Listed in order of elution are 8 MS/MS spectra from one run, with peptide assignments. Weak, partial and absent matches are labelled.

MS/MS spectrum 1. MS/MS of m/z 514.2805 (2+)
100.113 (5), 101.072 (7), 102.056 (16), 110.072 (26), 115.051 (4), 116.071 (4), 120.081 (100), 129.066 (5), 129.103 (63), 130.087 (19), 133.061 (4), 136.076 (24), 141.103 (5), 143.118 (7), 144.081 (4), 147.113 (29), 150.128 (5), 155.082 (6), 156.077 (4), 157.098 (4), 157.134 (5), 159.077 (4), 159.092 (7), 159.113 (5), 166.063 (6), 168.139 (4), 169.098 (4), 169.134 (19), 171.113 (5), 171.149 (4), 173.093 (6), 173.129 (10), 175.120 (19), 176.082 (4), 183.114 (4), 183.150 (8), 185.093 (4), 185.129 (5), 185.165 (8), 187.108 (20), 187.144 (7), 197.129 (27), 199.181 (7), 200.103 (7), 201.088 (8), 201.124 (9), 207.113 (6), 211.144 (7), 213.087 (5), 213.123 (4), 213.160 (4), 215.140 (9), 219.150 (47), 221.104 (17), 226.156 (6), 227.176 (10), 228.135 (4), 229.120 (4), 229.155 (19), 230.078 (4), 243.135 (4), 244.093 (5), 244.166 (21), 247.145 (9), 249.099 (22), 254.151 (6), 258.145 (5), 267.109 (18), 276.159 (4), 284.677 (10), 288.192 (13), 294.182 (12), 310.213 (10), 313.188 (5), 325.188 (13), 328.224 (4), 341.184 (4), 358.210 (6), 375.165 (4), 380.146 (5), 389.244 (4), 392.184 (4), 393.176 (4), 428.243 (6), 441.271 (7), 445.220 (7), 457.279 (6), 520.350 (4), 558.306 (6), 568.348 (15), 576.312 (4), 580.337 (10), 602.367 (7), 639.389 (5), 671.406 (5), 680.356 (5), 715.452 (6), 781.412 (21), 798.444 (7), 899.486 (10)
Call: FVTGSFIEK
Confidence in the match: 0.70
Fragment matches: 102.056 = immonium E, 120.081 = immonium F, 129.103 = y1-H2O, 130.087 = y1-NH3, 147.113 = y1, 219.150 = a2, 247.145 = b2, 258.145 = y2-H2O, 276.159 = y2, 389.244 = y3, 393.176 = int(TGSF), 680.356 = y6, 781.412 = y7

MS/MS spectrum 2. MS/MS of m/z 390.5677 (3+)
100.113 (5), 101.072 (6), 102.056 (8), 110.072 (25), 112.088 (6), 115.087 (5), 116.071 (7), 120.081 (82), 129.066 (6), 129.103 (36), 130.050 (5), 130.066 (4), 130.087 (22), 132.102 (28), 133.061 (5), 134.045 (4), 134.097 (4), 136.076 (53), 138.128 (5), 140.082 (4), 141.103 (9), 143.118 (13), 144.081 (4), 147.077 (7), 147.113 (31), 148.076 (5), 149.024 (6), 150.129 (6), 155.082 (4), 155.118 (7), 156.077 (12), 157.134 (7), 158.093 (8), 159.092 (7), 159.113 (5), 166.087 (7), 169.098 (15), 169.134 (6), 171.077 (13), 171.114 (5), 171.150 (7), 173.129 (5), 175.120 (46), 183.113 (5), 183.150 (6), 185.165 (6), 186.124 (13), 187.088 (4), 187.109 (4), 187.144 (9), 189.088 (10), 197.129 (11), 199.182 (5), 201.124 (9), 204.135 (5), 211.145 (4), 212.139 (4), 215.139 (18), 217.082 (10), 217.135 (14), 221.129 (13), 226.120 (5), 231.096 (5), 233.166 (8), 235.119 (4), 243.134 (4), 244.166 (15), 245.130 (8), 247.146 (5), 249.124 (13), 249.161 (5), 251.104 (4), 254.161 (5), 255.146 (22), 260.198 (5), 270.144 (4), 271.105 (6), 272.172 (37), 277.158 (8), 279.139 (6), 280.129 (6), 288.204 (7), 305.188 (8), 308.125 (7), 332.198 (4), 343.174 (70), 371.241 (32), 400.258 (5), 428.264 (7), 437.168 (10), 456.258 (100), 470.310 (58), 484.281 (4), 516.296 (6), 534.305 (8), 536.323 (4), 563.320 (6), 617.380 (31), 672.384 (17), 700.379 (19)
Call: RGD[Methyl]LPFVVPR
Confidence in the match: 0.50
Alternatives: R[Methyl]GDLPFVVPR, 0.35
The site of the modification is ambiguous.
Fragment matches for the first candidate: 112.088 = immonium R-NH3, 120.081 = immonium F, 158.093 = y1-NH3, 169.134 = int(VP-CO), 175.120 = y1, 183.150 = int(LP-CO), 186.124 = y3^2, 197.129 = int(VP), 211.145 = int(LP), 215.139 = int(D[Methyl]L-CO), 217.135 = int(PF-CO), 243.134 = int(D[Methyl]L), 245.130 = int(PF), 247.146 = int(FV), 254.161 = y2-H2O, 255.146 = y2-NH3, 272.172 = y2, 277.158 = b5^2, 343.174 = b3, 371.241 = y3, 428.264 = a4, 456.258 = b4, 470.310 = y4, 617.380 = y5, 672.384 = a6, 700.379 = b6

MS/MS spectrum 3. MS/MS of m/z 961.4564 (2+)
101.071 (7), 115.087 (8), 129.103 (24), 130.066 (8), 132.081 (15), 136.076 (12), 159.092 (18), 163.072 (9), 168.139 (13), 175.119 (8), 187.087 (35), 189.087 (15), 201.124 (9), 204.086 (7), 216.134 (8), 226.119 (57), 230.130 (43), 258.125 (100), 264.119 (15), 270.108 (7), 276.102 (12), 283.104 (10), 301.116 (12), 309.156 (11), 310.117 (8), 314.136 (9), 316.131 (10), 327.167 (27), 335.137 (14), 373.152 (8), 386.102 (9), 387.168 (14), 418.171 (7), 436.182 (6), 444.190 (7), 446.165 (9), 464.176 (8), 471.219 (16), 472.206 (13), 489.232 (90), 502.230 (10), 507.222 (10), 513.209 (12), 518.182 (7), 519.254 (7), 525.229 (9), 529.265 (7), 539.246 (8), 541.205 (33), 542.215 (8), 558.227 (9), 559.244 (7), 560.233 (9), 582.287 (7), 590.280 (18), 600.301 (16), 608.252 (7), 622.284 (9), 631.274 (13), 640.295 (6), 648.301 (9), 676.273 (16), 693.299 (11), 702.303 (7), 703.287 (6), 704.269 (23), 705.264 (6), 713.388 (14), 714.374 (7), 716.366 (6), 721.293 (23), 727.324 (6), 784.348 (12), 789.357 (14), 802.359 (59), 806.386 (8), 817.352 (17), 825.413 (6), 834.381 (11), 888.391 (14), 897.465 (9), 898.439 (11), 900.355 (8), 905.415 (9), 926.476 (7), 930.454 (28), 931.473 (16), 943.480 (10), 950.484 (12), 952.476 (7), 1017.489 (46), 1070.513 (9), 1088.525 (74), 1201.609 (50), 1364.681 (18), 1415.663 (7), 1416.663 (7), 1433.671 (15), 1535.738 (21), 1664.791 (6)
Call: AWEGNYLASKPDTPQTSG
Confidence in the match: 0.99
Fragment matches: 101.071 = immonium Q, 136.076 = immonium Y, 159.092 = immonium W, 163.072 = y2, 189.087 = int(TS), 216.134 = int(SK), 226.119 = int(PQ), 230.130 = a2, 258.125 = b2, 264.119 = y3, 283.104 = int(EGN-H2O), 301.116 = int(EGN), 309.156 = int(TPQ-H2O), 314.136 = int(PDT), 316.131 = int(WE), 327.167 = int(TPQ), 335.137 = int(GNY), 373.152 = int(WEG), 387.168 = b3, 444.190 = b4, 464.176 = int(EGNY), 471.219 = y5-H2O, 472.206 = y5-NH3, 489.232 = y5, 539.246 = int(PDTPQ), 541.205 = b5-NH3, 558.227 = b5, 590.280 = y6, 600.301 = b11-H2O^2, 640.295 = int(PDTPQT), 693.299 = a6, 703.287 = b6-H2O, 704.269 = b6-NH3, 721.293 = b6, 784.348 = y8-H2O, 802.359 = y8, 806.386 = a7, 817.352 = b7-NH3, 834.381 = b7, 888.391 = b8-NH3, 905.415 = b8, 930.454 = y9, 1017.489 = y10, 1070.513 = y11-H2O, 1088.525 = y11, 1201.609 = y12, 1364.681 = y13, 1415.663 = b13-H2O, 1416.663 = b13-H2O isotope, 1433.671 = b13, 1535.738 = y15, 1664.791 = y16

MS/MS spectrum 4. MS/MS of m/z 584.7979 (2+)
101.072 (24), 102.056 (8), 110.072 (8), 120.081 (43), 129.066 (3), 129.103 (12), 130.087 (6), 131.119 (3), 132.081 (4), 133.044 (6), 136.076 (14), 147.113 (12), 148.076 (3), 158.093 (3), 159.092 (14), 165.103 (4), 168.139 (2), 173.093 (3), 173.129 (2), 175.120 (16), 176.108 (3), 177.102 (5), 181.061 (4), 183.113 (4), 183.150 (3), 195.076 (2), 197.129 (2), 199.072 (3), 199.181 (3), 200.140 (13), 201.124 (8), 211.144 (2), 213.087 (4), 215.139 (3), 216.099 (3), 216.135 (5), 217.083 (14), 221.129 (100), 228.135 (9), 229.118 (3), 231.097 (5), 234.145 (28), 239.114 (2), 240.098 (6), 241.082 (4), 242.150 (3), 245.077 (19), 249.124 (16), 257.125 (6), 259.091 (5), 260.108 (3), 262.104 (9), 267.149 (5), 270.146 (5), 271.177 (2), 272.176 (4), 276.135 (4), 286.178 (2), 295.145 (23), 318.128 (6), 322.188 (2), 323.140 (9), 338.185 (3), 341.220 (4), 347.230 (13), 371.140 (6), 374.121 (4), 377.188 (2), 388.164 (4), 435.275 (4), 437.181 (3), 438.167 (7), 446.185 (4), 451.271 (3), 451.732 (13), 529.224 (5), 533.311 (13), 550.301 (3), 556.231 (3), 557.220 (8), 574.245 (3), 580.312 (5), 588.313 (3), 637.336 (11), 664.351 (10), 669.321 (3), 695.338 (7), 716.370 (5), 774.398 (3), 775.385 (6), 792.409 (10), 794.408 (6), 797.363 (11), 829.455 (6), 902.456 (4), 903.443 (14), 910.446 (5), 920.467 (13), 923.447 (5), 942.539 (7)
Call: TFQQMWISK
Confidence in the match: 0.99
Fragment matches: 101.072 = immonium Q, 120.081 = immonium F, 129.103 = y1-H2O, 130.087 = y1-NH3, 147.113 = y1, 159.092 = immonium W, 173.129 = int(IS-CO), 183.113 = int(IS-H2O), 201.124 = int(IS), 216.135 = y2-H2O, 221.129 = a2, 234.145 = y2, 249.124 = b2, 257.125 = int(QQ), 260.108 = int(QM), 276.135 = int(FQ), 318.128 = int(MW), 347.230 = y3, 388.164 = int(QQM), 446.185 = int(QMW), 451.732 = y7-H2O^2, 533.311 = y4, 574.245 = int(QQMW), 664.351 = y5, 774.398 = y6-H2O, 775.385 = y6-NH3, 792.409 = y6, 902.456 = y7-H2O, 903.443 = y7-NH3, 920.467 = y7

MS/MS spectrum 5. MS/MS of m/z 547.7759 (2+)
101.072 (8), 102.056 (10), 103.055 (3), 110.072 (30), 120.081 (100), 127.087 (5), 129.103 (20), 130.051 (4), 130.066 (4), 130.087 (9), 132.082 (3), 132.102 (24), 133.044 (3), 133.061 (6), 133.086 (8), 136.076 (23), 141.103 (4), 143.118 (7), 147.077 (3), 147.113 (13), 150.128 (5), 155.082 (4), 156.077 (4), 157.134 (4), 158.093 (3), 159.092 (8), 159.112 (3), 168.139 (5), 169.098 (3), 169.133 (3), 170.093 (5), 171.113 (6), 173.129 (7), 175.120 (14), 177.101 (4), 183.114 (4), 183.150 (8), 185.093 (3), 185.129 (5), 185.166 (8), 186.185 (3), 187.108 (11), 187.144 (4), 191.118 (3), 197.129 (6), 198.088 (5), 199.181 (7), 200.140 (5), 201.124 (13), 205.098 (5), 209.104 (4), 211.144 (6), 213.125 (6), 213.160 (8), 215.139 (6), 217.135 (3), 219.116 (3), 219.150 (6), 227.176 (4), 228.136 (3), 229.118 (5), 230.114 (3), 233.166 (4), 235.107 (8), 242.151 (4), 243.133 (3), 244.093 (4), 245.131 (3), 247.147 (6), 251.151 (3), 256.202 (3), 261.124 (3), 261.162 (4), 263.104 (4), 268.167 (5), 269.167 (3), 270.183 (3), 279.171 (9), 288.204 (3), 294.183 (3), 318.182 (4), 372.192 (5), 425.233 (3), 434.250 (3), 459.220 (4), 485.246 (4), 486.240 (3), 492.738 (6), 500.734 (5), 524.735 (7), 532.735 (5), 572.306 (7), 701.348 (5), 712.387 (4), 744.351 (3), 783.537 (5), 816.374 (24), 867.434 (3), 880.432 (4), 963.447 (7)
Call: KGADSLEDFL
Confidence in the match: 0.99
Fragment matches: 102.056 = immonium E, 120.081 = immonium F, 132.102 = y1, 169.098 = b2-NH3, 230.114 = b5^2, 244.093 = int(GAD), 261.162 = y2-H2O, 279.171 = y2, 372.192 = b4, 459.220 = b5, 572.306 = b6, 701.348 = b7, 816.374 = b8, 963.447 = b9

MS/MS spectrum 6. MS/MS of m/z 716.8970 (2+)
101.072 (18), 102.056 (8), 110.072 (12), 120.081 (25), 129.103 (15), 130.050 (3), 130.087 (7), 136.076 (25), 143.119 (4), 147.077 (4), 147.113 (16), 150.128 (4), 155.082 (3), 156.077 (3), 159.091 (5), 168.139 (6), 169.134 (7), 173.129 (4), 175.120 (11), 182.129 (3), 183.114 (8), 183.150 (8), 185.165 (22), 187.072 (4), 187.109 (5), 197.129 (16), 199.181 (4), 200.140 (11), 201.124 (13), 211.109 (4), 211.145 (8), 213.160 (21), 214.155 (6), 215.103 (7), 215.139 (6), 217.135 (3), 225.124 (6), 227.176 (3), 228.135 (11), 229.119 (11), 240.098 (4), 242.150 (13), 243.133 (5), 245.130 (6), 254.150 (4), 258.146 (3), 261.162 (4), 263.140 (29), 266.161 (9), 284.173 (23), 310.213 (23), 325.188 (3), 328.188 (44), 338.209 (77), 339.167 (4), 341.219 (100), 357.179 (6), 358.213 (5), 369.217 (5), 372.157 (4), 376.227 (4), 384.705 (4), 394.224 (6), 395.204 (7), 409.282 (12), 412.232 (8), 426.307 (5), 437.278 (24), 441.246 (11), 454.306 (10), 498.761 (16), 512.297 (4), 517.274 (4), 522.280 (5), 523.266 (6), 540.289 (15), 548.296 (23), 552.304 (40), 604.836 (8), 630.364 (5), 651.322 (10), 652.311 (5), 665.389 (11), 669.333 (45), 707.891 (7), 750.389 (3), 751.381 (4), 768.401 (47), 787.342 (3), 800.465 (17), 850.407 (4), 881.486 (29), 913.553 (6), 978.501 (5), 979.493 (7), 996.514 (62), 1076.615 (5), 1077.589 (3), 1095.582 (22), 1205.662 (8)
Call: QVEYLGLLENVR
Confidence in the match: 0.70
Fragment matches: 101.072 = a1, 102.056 = immonium E, 136.076 = immonium Y, 175.120 = y1, 200.140 = a2, 211.109 = b2-NH3, 228.135 = b2, 339.167 = b3-H2O, 357.179 = b3, 517.274 = y4, 630.364 = y5, 707.891 = prec-H2O^2, 800.465 = y7, 913.553 = y8, 1076.615 = y9, 1205.662 = y10

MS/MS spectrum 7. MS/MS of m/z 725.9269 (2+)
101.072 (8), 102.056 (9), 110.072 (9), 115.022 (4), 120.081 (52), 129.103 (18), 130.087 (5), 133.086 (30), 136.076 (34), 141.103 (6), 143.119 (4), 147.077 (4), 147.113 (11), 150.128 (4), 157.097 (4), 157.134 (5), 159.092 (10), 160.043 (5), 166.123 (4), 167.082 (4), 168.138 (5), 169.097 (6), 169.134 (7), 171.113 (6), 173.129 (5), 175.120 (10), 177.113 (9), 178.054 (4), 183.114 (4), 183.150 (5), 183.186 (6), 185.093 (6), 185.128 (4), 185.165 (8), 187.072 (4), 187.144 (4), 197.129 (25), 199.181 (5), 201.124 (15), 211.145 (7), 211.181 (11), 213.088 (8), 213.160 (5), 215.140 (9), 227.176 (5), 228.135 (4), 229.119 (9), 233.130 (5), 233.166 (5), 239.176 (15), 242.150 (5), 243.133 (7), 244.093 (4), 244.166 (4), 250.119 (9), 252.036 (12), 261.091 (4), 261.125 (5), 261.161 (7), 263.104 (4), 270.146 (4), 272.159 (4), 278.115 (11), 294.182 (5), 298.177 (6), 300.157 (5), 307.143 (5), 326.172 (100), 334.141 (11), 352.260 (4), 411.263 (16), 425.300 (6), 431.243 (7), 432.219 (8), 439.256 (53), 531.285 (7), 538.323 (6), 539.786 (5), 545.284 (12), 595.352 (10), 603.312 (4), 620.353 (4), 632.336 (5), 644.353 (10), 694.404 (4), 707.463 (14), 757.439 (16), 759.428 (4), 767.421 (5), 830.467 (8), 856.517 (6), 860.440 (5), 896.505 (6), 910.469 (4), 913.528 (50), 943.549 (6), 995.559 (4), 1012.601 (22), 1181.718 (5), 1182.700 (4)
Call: [Delta:H(2)C(2)]-IGELVGVLVNHFK
Confidence in the match: 0.90
Fragment matches: 102.056 = immonium E, 110.072 = immonium H, 120.081 = immonium F, 129.103 = y1-H2O, 130.087 = y1-NH3, 147.113 = y1, 157.097 = int(VG), 169.134 = a2, 185.165 = int(LV-CO), 187.072 = int(GE), 197.129 = b2, 213.160 = int(LV), 215.140 = int(EL-CO), 243.133 = int(EL), 294.182 = y2, 298.177 = a3, 300.157 = int(GEL), 326.172 = b3, 411.263 = a4, 431.243 = y3, 439.256 = b4, 538.323 = b5, 545.284 = y4, 595.352 = b6, 644.353 = y5, 757.439 = y6, 896.505 = y8-NH3, 913.528 = y8, 1012.601 = y9

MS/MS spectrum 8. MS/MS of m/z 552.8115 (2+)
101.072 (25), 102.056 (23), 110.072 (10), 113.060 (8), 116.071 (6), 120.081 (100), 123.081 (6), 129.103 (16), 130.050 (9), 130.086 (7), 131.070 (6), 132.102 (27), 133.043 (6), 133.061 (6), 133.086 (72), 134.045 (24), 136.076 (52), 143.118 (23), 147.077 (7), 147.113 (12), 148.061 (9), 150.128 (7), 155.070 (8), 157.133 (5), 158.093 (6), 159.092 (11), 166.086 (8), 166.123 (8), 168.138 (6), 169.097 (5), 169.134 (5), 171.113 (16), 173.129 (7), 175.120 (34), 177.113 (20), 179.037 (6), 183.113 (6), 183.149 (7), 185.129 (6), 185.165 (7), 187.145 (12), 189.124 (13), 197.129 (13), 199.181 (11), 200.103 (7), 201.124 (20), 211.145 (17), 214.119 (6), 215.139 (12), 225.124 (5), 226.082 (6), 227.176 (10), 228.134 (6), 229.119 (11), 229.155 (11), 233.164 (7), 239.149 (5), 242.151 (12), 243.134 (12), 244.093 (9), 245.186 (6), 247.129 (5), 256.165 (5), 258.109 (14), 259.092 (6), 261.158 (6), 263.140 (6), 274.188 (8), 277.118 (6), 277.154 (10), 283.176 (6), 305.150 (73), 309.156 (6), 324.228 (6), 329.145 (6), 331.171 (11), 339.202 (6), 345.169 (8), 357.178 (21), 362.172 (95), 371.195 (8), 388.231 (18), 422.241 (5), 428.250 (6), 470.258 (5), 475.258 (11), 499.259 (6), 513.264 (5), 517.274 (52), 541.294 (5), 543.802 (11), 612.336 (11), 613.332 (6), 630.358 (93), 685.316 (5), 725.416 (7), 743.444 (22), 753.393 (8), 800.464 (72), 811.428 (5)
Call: [Formyl]-YLGLLENVR
Confidence in the match: 0.85
Fragment matches: 102.056 = immonium E, 136.076 = immonium Y, 158.093 = y1-NH3, 175.120 = y1, 274.188 = y2, 277.154 = a2, 305.150 = b2, 357.178 = int(LEN), 362.172 = b3, 388.231 = y3, 475.258 = b4, 499.259 = y4-H2O, 517.274 = y4, 543.802 = prec-H2O^2, 613.332 = y5-NH3, 630.358 = y5, 743.444 = y6, 800.464 = y7

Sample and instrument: The origin of the sample is Homo sapiens. The study asks how oncogenic NRAS Q61 mutants are stabilised in melanoma and identifies CK1δ and the deubiquitinase USP46 as regulators. Tandem affinity purification coupled to mass spectrometry was used to find interactors of FLAG-S-tagged NRAS Q61R and USP46, compared with an empty vector control, in melanoma cells. Sample details: strain: SK-MEL-103; material: cells; treatment: bait: FLAG-S-NRAS Q61R; extract: tandem affinity purification (anti-FLAG then S-protein). Protease for the digest: trypsin. Run on Q Exactive, fragmented with HCD.